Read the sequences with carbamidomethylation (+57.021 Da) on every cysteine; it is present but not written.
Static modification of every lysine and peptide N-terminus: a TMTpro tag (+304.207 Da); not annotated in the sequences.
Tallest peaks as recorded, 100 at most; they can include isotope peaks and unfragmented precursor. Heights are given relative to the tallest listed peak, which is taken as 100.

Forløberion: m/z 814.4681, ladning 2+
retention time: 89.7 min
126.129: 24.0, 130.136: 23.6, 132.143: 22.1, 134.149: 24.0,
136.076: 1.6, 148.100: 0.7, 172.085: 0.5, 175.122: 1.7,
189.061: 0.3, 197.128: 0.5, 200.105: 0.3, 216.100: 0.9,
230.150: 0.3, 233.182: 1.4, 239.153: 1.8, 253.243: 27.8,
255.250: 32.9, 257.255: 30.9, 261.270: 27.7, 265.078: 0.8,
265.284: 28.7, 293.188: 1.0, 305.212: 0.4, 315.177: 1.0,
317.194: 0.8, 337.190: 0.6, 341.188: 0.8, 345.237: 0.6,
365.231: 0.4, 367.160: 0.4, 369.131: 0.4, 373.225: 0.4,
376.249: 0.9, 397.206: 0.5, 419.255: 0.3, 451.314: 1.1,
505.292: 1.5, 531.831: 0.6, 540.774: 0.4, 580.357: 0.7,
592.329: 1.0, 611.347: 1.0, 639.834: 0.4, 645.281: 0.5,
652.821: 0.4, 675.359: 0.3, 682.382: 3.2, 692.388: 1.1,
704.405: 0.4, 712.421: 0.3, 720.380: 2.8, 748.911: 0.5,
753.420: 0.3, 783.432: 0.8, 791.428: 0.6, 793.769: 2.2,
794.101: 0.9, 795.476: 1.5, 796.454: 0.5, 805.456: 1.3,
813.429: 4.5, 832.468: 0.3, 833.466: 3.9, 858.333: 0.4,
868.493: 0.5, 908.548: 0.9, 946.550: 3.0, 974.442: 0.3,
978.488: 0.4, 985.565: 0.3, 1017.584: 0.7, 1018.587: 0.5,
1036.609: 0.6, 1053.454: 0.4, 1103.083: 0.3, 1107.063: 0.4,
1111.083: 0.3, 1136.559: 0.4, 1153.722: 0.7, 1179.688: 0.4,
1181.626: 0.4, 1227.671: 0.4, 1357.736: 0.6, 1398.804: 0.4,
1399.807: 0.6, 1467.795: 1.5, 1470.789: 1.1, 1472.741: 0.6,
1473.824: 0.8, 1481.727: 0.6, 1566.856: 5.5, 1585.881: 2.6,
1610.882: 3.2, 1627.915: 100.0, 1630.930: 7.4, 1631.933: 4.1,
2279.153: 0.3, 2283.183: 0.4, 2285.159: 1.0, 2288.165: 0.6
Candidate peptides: {"AESQLLACK": "90%"}
Modified residues: only the fixed ones
Molecular formula: C58[13C]14H124N14[15N]4O21S
Precursor mass error: -2.7 ppm
Matched intensity: 27%
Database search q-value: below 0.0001
Neutral mass: 1626.922 Da
Order taken from the database: none
Matched peaks: 451.314 -> y1, 611.347 -> y2, 682.382 -> y3, 795.476 -> y4, 908.548 -> y5, 1036.609 -> y6, 376.249 -> b1, 505.292 -> b2, 592.329 -> b3, 720.380 -> b4, 833.466 -> b5, 946.550 -> b6, 1017.584 -> b7, 692.388 -> a4, 805.456 -> p-H2O 2+, 305.212 -> tag ion, 126.129 -> reporter ion, 130.136 -> reporter ion, 132.143 -> reporter ion, 134.149 -> reporter ion, 1018.587 -> b7 isotope

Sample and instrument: The sample derives from Cricetulus griseus. Sample details: run type: fraction series; strain: CHO-K1 GS; material: cells; extract: tryptic peptides, high pH reversed-phase fraction; fraction: fraction 3. Digestion of the proteins employed trypsin. MS instrument: timsTOF Pro.